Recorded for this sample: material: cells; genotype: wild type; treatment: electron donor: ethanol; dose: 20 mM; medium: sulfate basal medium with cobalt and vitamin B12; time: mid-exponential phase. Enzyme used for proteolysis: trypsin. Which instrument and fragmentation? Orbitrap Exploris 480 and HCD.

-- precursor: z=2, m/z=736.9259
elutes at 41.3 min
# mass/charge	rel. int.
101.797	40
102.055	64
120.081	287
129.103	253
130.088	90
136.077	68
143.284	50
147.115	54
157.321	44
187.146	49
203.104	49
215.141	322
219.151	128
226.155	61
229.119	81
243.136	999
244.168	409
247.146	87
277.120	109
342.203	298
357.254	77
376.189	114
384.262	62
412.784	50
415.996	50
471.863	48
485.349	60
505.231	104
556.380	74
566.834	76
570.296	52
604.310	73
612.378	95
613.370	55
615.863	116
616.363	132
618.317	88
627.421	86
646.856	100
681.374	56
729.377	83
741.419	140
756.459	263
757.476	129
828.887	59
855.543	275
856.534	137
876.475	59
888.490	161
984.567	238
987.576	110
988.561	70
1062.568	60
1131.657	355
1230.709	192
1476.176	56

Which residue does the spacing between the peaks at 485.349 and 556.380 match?
Observed difference: 71.031. Matching residue: alanine (A). Residue mass: 71.037.

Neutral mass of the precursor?
The neutral mass is 1471.837 Da, from (m/z − 1.00728) × 2.

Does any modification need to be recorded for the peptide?
No reportable modification.

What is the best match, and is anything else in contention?
IEVFEVEAAKLPK
Reliability: 99%
Next best: none

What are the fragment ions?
{"imm E": 102.055, "imm F": 120.081, "y1-H2O": 129.103, "y1-NH3": 130.088, "y1": 147.115, "a2": 215.141, "internal VF-CO": 219.151, "y2-H2O": 226.155, "internal EV": 229.119, "b2": 243.136, "y2": 244.168, "internal VF": 247.146, "internal FE": 277.120, "b3": 342.203, "y3": 357.254, "internal EVF": 376.189, "internal AAKL": 384.262, "y4": 485.349, "internal EVFE": 505.231, "y5": 556.380, "y11^2": 615.863, "y11^2 M+1": 616.363, "b5": 618.317, "y6": 627.421, "y7": 756.459, "y8": 855.543, "y9": 984.567, "y10": 1131.657, "y11": 1230.709}

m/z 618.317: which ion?
The signal at m/z 618.317 corresponds to b5, namely the first 5 residues (IEVFE), charge 1+.

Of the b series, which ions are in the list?
b2, b3 and b5.

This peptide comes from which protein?
GMP synthase [glutamine-hydrolyzing] (guaA, A0A4P6HKK7, Solidesulfovibrio carbinolicus), residues 308 to 320.